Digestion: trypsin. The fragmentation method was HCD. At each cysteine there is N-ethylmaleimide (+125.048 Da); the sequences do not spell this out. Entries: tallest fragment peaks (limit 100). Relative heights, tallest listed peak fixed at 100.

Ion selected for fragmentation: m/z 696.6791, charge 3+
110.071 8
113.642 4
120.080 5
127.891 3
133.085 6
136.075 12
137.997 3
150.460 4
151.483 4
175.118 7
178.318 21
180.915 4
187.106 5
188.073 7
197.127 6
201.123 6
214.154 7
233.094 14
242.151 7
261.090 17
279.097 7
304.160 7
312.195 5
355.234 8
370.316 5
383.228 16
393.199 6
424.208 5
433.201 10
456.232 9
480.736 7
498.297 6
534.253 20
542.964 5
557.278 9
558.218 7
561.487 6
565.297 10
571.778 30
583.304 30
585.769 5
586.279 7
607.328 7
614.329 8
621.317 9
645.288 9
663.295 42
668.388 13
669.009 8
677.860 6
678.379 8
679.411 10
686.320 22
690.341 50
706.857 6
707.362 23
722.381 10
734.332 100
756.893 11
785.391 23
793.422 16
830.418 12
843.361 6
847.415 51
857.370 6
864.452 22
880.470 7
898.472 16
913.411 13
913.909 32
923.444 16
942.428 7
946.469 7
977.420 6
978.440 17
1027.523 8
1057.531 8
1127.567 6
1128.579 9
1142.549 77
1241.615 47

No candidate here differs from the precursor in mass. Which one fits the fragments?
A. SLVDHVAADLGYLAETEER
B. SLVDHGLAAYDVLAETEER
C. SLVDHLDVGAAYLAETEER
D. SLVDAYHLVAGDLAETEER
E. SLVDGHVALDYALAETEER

B, namely SLVDHGLAAYDVLAETEER.

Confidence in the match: confident, 99%
Assignments: imm. H = 110.071, imm. Y = 136.075, y1 = 175.118, b2 = 201.123, internal-GLA = 242.151, internal-YD = 279.097, y2 = 304.160, y7^2 = 424.208, y3 = 433.201, y4 = 534.253, b11^2 = 571.778, b12^2 = 621.317, y5-H2O = 645.288, y5 = 663.295, b13^2 = 677.860, b7 = 722.381, y6 = 734.332, b8 = 793.422, y7 = 847.415, b9 = 864.452, y8 = 946.469, b10 = 1027.523, b11 = 1142.549, b12 = 1241.615